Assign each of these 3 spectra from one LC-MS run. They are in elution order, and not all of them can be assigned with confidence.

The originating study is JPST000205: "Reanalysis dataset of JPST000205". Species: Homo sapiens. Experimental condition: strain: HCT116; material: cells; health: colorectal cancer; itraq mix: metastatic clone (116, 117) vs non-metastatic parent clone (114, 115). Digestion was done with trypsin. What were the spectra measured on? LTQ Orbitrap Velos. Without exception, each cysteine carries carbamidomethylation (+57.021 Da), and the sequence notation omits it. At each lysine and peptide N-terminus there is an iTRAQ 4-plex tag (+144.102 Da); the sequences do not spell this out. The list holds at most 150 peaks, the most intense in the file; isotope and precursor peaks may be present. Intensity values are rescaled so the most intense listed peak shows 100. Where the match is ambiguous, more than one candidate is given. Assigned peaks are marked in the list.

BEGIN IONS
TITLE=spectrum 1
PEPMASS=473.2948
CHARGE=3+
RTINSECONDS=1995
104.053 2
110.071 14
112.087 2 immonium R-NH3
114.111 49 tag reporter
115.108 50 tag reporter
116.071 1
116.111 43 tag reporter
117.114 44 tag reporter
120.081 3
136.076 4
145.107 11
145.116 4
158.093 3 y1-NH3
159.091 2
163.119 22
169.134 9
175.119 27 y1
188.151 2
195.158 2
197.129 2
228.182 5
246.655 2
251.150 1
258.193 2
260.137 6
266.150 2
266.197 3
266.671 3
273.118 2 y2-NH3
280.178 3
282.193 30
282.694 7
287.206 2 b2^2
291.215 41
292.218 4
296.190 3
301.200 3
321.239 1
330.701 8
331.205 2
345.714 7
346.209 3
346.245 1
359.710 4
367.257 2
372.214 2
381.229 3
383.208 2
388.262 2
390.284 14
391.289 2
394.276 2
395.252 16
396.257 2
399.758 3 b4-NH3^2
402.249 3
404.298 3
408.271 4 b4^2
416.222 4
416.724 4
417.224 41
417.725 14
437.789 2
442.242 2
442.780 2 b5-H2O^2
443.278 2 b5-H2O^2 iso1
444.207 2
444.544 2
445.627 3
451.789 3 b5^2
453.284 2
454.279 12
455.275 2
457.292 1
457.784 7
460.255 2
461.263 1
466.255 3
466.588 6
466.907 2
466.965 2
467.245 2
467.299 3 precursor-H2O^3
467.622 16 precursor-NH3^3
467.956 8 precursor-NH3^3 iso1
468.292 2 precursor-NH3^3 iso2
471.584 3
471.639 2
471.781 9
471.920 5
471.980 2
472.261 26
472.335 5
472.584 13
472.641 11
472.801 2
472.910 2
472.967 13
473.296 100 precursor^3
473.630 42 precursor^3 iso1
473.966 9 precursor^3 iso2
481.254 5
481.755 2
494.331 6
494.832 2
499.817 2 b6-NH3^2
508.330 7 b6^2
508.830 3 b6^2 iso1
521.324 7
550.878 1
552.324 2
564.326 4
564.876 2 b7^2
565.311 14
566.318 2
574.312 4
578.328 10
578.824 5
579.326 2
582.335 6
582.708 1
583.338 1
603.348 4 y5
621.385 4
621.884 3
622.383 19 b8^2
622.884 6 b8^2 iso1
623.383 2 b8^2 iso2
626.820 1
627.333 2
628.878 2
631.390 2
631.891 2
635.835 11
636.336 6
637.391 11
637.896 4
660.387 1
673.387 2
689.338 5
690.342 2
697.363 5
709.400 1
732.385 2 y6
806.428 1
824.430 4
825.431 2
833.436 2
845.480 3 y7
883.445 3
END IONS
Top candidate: KRIESLIDR - very likely
Molecular formula: C56[13C]6H112N18[15N]2O17; Monoisotopic mass: 1416.8656 Da; Error: -2.2 ppm

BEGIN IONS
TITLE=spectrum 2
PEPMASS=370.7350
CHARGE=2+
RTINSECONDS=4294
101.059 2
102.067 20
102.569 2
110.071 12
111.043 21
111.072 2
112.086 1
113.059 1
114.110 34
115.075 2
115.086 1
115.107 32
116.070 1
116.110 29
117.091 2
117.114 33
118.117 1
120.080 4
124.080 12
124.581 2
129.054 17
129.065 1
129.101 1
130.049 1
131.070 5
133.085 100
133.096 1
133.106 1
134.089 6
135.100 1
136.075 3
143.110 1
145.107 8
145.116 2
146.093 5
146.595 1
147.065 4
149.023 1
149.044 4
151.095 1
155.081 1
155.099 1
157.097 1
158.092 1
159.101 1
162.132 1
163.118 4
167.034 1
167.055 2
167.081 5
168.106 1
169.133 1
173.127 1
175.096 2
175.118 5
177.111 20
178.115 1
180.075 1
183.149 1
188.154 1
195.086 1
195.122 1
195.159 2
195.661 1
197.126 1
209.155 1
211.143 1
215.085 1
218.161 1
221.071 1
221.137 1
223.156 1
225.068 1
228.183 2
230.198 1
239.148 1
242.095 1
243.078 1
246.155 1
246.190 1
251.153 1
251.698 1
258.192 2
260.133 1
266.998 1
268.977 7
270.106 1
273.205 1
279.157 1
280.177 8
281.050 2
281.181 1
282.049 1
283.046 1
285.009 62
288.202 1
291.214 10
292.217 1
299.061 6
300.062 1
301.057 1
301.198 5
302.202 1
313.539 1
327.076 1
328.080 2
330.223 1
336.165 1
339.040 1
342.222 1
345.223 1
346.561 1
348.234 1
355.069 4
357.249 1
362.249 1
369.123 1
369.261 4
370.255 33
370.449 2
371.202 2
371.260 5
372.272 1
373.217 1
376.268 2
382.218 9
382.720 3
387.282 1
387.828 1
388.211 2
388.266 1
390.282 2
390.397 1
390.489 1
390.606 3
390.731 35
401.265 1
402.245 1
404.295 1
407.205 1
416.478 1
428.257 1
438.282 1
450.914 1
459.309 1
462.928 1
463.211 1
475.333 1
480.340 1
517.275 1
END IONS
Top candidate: no peptide assigned

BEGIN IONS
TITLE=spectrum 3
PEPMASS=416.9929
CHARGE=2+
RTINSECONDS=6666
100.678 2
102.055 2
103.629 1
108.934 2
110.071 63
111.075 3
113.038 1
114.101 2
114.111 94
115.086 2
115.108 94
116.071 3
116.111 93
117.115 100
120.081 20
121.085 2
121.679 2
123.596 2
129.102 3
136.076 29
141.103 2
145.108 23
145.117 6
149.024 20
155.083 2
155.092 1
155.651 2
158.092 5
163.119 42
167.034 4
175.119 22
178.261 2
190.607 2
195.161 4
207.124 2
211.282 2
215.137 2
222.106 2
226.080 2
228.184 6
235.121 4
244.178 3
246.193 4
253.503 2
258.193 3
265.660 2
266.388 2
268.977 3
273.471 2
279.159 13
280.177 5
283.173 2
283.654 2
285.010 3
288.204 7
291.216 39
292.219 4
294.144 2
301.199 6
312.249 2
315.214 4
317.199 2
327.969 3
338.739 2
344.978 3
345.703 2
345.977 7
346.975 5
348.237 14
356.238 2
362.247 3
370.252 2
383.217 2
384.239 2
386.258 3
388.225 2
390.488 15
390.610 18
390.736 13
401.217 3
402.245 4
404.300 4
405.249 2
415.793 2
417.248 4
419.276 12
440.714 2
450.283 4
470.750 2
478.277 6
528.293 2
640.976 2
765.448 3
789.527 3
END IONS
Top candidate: none found